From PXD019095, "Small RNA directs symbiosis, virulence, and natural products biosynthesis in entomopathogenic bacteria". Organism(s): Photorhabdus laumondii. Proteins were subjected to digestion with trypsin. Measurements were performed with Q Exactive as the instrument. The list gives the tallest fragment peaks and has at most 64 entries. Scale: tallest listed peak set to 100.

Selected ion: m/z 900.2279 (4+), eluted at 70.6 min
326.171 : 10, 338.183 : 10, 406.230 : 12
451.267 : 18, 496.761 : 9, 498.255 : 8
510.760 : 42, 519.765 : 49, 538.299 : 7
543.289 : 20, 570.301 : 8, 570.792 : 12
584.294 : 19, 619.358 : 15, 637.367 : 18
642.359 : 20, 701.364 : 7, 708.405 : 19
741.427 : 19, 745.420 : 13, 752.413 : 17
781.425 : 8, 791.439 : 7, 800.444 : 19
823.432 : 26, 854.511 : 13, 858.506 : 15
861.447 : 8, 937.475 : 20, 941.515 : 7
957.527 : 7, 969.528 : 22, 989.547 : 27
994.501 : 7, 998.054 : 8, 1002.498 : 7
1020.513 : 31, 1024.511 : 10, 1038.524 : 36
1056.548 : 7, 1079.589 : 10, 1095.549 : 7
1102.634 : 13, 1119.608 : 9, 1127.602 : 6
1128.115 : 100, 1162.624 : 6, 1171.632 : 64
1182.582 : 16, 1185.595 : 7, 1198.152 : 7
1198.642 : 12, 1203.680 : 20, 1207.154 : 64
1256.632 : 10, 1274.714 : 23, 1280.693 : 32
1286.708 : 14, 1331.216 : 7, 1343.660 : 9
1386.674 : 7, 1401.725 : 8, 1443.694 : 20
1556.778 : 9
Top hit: HSIISVADNTFASPYLQRPVDLGFDIVVHSATK - 0.99
Elemental formula: C163H253N43O49; Calculated monoisotopic mass: 3596.8627 Da; Precursor mass error: +5.5 ppm; Bonds covered: 20 of 32; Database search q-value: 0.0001; Protein's organism: Photorhabdus laumondii; Observed mass: 3596.882 Da; Stretches of unproven order: H1-I3, Q17-D21, L22-D25, S30-K33
Matched peaks:
- 338.183: b3
- 406.230: y4
- 451.267: b4
- 510.760: b10-H2O 2+
- 519.765: b10 2+
- 538.299: b5
- 543.289: y5
- 584.294: b11-H2O 2+
- 619.358: b6-H2O
- 637.367: b6
- 642.359: y6
- 708.405: b7
- 741.427: y7
- 752.413: y20 3+
- 781.425: y21 3+
- 823.432: b8
- 854.511: y8
- 937.475: b9
- 941.515: y17 2+
- 989.547: y18-NH3 2+
- 998.054: y18 2+
- 1020.513: b10-H2O
- 1038.524: b10
- 1079.589: y19 2+
- 1119.608: y20-NH3 2+
- 1128.115: y20 2+
- 1162.624: y21-H2O 2+
- 1171.632: y21 2+
- 1185.595: b11
- 1198.152: y22-H2O 2+
- 1198.642: y22-NH3 2+
- 1207.154: y22 2+
- 1256.632: b12
- 1280.693: y23 2+
- 1286.708: y12
- 1331.216: y24 2+
- 1343.660: b13